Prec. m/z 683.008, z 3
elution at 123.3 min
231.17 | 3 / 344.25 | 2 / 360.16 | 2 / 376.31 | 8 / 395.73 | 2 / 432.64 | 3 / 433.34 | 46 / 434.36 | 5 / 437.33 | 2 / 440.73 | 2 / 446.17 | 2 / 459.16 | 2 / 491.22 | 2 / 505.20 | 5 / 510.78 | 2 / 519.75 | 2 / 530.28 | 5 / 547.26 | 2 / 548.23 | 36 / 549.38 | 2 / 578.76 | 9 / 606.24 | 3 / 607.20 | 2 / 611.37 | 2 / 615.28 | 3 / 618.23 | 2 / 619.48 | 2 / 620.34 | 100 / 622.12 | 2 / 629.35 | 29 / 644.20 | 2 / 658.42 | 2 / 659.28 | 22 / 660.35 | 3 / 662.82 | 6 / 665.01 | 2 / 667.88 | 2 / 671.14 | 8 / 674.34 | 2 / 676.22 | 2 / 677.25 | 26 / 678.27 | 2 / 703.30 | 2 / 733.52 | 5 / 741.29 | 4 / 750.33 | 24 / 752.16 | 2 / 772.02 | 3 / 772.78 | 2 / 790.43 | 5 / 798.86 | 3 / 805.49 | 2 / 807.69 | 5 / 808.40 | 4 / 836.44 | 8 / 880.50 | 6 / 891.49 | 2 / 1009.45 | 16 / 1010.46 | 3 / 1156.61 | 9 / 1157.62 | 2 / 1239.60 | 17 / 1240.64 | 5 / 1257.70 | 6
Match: [TMT6plex]-EMQDFEFTIEDGK[TMT6plex] (0.99)
Theoretical neutral mass: 2046.0022 Da | Explained intensity: 75% | Bond coverage: 8 of 12 | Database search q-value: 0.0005 | Source protein: Pyruvate, phosphate dikinase (PPDK, A0SNX6) | Position in protein: 312-324 | Taxon: Paratrimastix pyriformis | Measured neutral mass: 2046.002 Da | Order not shown by the fragments: E1-D4, I9-E10
Peak annotations:
620.34  b_8-H2O++
433.34  y_2
548.23  y_3
629.35  b_8++
750.33  b_10++
659.28  y_4-H2O
1239.60  b_8-H2O
1009.45  b_6
578.76  b_7++
1156.61  b_7
376.31  y_1
880.50  b_5
1257.70  b_8
733.52  b_4
434.36  y_2 M+1
1240.64  b_8-H2O M+1
790.43  y_5
530.28  y_3-H2O
505.20  b_6++
1010.46  b_6 M+1
798.86  b_11-H2O++
519.75  y_7++
510.78  y_7-H2O++
891.49  y_6
1157.62  b_7 M+1
549.38  y_3 M+1

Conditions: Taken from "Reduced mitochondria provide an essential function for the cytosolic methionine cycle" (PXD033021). Organism of origin: Paratrimastix pyriformis. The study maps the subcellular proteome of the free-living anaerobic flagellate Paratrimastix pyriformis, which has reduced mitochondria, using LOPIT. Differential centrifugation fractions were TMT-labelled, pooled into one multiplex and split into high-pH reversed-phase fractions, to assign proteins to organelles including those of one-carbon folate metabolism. Differential centrifugation fractions (9 pellets plus cytosol); SP3 trypsin digestion; TMT10plex labelling; pooled and high-pH reversed-phase fractionated into 8 fractions; nanoLC on 50 cm EASY-Spray column, Orbitrap Fusion SPS-MS3. The sample: material: cells; tmt channels: differential centrifugation subcellular fractions (LOPIT). Protein cleavage by trypsin. Instrument = Orbitrap Fusion; fragmentation = CID. The fragment scans are low resolution (about ±0.5 m/z).